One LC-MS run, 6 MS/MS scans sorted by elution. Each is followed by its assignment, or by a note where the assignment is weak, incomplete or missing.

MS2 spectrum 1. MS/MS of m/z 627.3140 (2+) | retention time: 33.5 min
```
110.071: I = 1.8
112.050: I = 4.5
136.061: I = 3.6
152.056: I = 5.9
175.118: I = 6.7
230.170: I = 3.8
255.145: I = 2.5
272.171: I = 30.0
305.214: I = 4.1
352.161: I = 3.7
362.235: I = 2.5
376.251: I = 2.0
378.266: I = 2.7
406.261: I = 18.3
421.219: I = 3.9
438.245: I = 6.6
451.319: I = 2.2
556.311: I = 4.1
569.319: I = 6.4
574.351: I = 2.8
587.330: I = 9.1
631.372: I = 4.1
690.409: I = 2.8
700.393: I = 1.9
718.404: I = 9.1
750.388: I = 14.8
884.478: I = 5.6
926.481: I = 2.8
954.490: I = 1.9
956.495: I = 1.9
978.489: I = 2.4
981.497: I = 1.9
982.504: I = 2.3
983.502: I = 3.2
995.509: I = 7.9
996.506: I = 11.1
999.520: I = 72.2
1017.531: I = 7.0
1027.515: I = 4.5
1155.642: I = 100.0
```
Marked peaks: y1 +R (175.12), y2 +P (272.17), b1 +[+304.2071]-T (406.26), b3 +PA (574.35), b4 +G (631.37), b5 +S (718.40), y2-NH3 (255.15), y4-H3PO4 (438.25), y8-H3PO4 (750.39), b5-H2O (700.39), b7-H3PO4 (884.48), a1 (378.27), a5 (690.41), cleaved tag (305.21)
Candidates, best first: {"[+304.2071]-TPAGSPS[+79.9663]PR": 0.98}

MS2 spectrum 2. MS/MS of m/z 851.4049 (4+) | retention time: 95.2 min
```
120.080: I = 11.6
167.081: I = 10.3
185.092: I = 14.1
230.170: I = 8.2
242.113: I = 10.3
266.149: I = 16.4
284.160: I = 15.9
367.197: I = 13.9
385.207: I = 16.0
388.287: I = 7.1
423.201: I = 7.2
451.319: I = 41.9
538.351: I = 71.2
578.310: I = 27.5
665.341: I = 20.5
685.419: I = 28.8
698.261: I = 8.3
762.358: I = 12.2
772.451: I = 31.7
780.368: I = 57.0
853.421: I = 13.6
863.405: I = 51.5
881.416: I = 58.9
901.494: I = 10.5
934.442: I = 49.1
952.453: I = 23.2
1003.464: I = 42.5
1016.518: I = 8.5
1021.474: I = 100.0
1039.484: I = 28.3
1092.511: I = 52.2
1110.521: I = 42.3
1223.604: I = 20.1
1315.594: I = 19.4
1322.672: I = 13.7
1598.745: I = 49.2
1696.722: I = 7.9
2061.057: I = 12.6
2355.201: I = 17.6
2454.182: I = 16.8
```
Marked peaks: y1 +K[+304.2071] (451.32), y2 +S (538.35), y3 +F (685.42), y4 +S (772.45), y5 +E (901.49), y6 +D (1016.52), y12 (1696.72), b3 +[+304.2071]-DSA (578.31), b4 +S (665.34), b5 +D (780.37), b6 +T (881.42), b7 +A (952.45), b8 +S (1039.48), b9 +A (1110.52), b10 +I (1223.60), b11 +V (1322.67), y9-H3PO4 (1315.59), y12-H3PO4 (1598.75), b5-H2O (762.36), b6-H2O (863.41), b7-H2O (934.44), b8-H2O (1021.47), b9-H2O (1092.51), a6 (853.42), internal PS-H2O (167.08), internal PS (185.09), internal VPS-H2O (266.15), internal VPS (284.16), internal PSVT (385.21), imm(F) (120.08)
Candidates, best first: {"[+304.2071]-DSASDTASAIVPSVTPSVDS[+79.9663]DDESFSK[+304.2071]": 0.75, "[+304.2071]-DSASDTASAIVPSVTPS[+79.9663]VDSDDESFSK[+304.2071]": 0.20}
Localization is not certain.

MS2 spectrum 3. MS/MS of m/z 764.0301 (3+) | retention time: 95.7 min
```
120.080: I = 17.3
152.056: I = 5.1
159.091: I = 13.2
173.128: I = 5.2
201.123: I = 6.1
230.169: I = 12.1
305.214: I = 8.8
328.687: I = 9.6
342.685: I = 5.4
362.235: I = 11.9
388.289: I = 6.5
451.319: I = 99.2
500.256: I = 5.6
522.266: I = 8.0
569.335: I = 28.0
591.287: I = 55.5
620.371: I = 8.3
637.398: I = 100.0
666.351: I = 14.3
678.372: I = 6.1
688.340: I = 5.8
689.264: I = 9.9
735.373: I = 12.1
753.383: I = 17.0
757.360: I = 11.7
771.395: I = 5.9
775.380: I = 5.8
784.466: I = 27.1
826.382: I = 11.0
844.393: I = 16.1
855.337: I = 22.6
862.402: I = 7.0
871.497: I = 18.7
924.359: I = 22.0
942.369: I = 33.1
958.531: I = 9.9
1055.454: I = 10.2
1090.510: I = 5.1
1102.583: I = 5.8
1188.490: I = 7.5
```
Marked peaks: y1 +K[+304.2071] (451.32), y2 +W (637.40), y3 +F (784.47), y4 +S (871.50), y5 +S (958.53), y7 +GS (1102.58), b1 +[+304.2071]-G (362.24), b2 +C[+57.0215] (522.27), b3 +S[+79.9663] (689.26), b8 (1188.49), y2-NH3 (620.37), b3-H3PO4 (591.29), b4-H3PO4 (688.34), b5-H2O (855.34), b6-H3PO4 (862.40), b6-H2O (942.37), b7-H2O (1055.45), b8-H3PO4 (1090.51), internal SL-CO (173.13), internal SL (201.12), imm(F) (120.08), imm(W) (159.09), cleaved tag (305.21)
Candidates, best first: {"[+304.2071]-GC[+57.0215]S[+79.9663]PSSLDGSSSFWK[+304.2071]": 0.99}

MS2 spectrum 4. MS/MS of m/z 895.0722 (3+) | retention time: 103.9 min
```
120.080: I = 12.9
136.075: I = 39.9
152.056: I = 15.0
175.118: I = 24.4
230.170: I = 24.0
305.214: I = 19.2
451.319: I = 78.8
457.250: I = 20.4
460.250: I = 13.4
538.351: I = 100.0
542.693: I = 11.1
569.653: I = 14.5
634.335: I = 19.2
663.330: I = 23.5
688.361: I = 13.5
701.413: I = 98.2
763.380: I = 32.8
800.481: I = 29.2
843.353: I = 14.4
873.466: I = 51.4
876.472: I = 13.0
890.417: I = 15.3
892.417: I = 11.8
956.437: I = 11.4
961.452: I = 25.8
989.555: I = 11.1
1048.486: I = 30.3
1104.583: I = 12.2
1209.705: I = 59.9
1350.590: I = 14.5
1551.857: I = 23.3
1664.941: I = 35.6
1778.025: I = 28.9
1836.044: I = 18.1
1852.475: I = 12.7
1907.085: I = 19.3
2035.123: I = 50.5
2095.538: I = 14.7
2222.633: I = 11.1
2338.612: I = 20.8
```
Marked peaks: y1 +R (175.12), y4 +VAD (460.25), y6 +LD (688.36), y8 +SD (890.42), y9 +A (961.45), y10 +S (1048.49), y13 +GNM (1350.59), b5-H3PO4 (763.38), b5-H2O (843.35), b6-H3PO4 (876.47), b6-H2O (956.44), b7-H3PO4 (989.56), b8-H3PO4 (1104.58), cleaved tag (305.21)
Candidates, best first: {"[+304.2071]-SQS[+79.9663]SSLLDMGNMSASDLDVADR": 0.45, "[+304.2071]-S[+79.9663]QSSSLLDMGNMSASDLDVADR": 0.25, "[+304.2071]-SQSS[+79.9663]SLLDMGNMSASDLDVADR": 0.20, "[+304.2071]-SQSSS[+79.9663]LLDMGNMSASDLDVADR": 0.05}
Localization is not certain.

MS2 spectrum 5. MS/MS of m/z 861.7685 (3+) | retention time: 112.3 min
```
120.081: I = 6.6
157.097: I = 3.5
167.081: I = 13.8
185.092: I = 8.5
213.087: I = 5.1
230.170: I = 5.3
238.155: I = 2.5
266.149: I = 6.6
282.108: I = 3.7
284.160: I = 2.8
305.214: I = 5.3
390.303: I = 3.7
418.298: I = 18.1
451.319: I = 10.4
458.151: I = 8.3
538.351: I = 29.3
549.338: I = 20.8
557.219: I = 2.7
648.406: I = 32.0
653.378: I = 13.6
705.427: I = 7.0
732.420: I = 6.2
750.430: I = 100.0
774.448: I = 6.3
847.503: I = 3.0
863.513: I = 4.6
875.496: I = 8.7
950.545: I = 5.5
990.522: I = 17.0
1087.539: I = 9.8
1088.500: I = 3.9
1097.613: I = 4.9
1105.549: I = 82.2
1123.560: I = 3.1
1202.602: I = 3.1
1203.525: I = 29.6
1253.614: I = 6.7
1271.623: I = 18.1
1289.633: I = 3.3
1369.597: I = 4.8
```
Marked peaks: y1 +K[+304.2071] (451.32), y2 +S (538.35), y3 +D (653.38), y4 +P (750.43), y5 +L (863.51), y6 +S (950.55), y7 +F (1097.61), b1 +[+304.2071]-I (418.30), b2 +M (549.34), b3 +V (648.41), b4 +G (705.43), b7 +S[+79.9663]TD (1088.50), b8 +D (1203.53), y4-H2O (732.42), b5-H3PO4 (774.45), b6-H3PO4 (875.50), b7-H3PO4 (990.52), b8-H3PO4 (1105.55), b9-H3PO4 (1202.60), b10-H3PO4 (1289.63), b10-H2O (1369.60), a1 (390.30), internal VG (157.10), internal PS-H2O (167.08), internal PS (185.09), internal DP (213.09), internal PSV-H2O (266.15), internal PSV (284.16), imm(F) (120.08), cleaved tag (305.21)
Candidates, best first: {"[+304.2071]-IMVGS[+79.9663]TDDPSVFSLPDSK[+304.2071]": 0.85, "[+304.2071]-IMVGST[+79.9663]DDPSVFSLPDSK[+304.2071]": 0.15}
Localization is not certain.

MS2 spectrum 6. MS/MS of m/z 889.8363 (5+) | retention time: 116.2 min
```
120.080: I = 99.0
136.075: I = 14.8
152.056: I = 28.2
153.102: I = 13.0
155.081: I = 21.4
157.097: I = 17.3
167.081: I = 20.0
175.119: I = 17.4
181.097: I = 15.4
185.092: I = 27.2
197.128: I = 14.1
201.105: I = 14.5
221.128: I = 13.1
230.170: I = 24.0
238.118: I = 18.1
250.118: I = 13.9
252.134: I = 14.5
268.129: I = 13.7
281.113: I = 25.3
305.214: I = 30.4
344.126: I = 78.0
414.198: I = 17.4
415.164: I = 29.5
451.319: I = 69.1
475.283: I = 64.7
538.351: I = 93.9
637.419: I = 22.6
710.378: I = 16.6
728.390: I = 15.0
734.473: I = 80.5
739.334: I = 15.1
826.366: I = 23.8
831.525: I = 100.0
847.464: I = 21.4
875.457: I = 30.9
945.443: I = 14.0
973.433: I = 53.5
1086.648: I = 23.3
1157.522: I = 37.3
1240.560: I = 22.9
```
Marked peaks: y1 +K[+304.2071] (451.32), y2 +S (538.35), y3 +V (637.42), y4 +P (734.47), y5 +P (831.53), y8 +PTG (1086.65), b2-H3PO4 (475.28), b4-H2O (739.33), b5-H2O (826.37), b6-H2O (973.43), b8-H2O (1157.52), internal PG (155.08), internal PS-CO (157.10), internal PS-H2O (167.08), internal PS (185.09), internal VP (197.13), internal PPG (252.13), internal PMD (344.13), internal PSTQ (414.20), internal PMDA (415.16), imm(F) (120.08), cleaved tag (305.21)
Candidates, best first: {"[+304.2071]-TS[+79.9663]PSSFPSPSTQPPGPSWTATFDTVPMDAPTGPPVSK[+304.2071]": 0.55}

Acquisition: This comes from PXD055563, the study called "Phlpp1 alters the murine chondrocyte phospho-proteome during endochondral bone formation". Sample: Mus musculus. The sample: material: chondrocytes; extract: phosphopeptide enriched (Fe-NTA); fraction: 01. Proteins were subjected to digestion with trypsin. Instrument used: Orbitrap Fusion Lumos.